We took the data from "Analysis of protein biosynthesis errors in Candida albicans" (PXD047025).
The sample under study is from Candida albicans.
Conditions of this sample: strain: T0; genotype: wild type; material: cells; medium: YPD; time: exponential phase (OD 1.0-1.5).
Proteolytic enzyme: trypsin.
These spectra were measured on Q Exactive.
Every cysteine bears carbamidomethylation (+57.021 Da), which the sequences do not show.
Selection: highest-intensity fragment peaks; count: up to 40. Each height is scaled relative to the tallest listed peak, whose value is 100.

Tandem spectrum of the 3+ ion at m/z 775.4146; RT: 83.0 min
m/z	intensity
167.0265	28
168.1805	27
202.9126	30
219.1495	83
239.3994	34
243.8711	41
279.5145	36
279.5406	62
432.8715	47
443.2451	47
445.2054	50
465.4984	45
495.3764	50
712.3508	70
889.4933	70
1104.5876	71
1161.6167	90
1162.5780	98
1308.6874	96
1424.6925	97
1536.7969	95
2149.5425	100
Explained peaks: y11 = 1308.69, y13 = 1536.80, y10 = 1161.62, a2 = 219.15, y9 = 1104.59, y12²⁺ = 712.35, y7 = 889.49, b4-H2O = 445.21
Best candidate: VFDTILVLDFGSQYSHLITR (prob. 0.90)
Modifications: none; Calculated monoisotopic mass: 2323.2212 Da; Error: +0.3 ppm; Bonds covered: 6 of 19; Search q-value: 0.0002; Organism: Candida albicans; Observed mass: 2323.222 Da; Residues the ladder does not order: V1-V7, S12-Q13, Y14-R20